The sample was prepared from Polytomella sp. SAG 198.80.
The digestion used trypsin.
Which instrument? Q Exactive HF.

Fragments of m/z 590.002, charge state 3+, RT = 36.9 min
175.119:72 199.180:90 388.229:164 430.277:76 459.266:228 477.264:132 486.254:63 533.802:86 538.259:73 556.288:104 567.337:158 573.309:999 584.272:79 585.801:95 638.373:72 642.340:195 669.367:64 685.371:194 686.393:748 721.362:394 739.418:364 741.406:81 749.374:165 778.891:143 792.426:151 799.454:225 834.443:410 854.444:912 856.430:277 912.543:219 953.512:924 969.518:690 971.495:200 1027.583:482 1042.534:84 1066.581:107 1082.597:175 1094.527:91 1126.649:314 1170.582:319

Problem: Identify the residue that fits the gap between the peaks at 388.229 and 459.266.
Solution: The residue mass of alanine (A) is 71.037, which matches the gap of 71.037.

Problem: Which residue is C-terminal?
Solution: Arginine (R).

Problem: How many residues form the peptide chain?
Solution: 17 residues in total.

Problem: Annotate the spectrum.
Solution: 175.12 (y1); 388.23 (y4); 459.27 (y5); 573.31 (y6); 686.39 (y7); 912.54 (y9); 1027.58 (y10); 1126.65 (y11); 799.45 (y15 2+); 642.34 (b6); 741.41 (b7); 856.43 (b8); 969.52 (b9); 1082.60 (b10); 556.29 (y6-NH3); 669.37 (y7-NH3)

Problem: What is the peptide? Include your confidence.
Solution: VADVEKVDLIINAAAAR
Est. probability: 0.99
Other contenders: nothing close
Further peaks fit a co-eluting peptide: LPDASLGAAHIQDVFGR/3 at m/z 589.64, with 721.36 (y6); 834.44 (y7); 971.50 (y8); 1042.53 (y9)